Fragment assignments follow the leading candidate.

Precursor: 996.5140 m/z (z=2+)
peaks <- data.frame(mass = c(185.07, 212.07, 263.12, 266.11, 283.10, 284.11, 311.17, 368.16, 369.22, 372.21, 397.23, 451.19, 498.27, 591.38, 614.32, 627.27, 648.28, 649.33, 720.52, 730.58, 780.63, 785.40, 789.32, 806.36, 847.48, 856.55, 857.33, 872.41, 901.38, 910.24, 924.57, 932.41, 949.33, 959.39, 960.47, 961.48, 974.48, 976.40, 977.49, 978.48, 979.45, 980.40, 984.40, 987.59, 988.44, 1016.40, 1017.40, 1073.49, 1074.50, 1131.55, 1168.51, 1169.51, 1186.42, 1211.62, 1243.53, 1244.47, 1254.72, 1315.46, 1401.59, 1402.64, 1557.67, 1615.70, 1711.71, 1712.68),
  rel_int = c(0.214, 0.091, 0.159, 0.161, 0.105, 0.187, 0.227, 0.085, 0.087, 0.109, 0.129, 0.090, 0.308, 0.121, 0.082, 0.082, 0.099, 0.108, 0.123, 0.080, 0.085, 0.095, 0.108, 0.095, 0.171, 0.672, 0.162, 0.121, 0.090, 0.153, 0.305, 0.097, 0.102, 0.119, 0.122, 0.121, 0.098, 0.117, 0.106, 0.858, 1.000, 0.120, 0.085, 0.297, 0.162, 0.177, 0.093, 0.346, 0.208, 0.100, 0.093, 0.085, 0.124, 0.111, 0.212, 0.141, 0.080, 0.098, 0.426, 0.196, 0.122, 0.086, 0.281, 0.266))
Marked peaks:
  284.11 y2
  397.23 y3
  498.27 y4
  627.27 y5
  785.40 y7
  872.41 y8
  959.39 y9
  1016.40 y10
  1073.49 y11
  1186.42 y12
  1243.53 y13
  1401.59 y15
  1557.67 y17
  1711.71 y19
  856.55 y19++
  924.57 y20++
  591.38 b7
  648.28 b8
  806.36 b10
  976.40 b12
  266.11 y2-H2O
  1168.51 y12-H2O
  847.48 y19-H2O++
  263.12 b3-H2O
  789.32 b10-NH3
  901.38 b11-H2O
  987.59 prec-H2O++
  1017.40 y10 isotope
  1074.50 y11 isotope
  1244.47 y13 isotope
  1402.64 y15 isotope
  1712.68 y19 isotope
Potential peptides:
1. GSK[+8.0142]PGGVGTGLGGSSGTETLEK[+8.0142]	almost certain, 99%
Mods: a heavy SILAC label on K3 and a heavy SILAC label on K22
Elemental formula: C69[13C]12H138N20[15N]4O33
Error: -0.4 ppm
Intensity explained: 54%
Observed mass: 1991.013 Da

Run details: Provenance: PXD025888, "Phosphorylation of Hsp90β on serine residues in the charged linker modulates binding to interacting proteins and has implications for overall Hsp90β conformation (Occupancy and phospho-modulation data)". Derived from Homo sapiens. MS/MS acquired on Orbitrap Fusion. Low-resolution MS/MS; allow 0.5 m/z on fragment masses.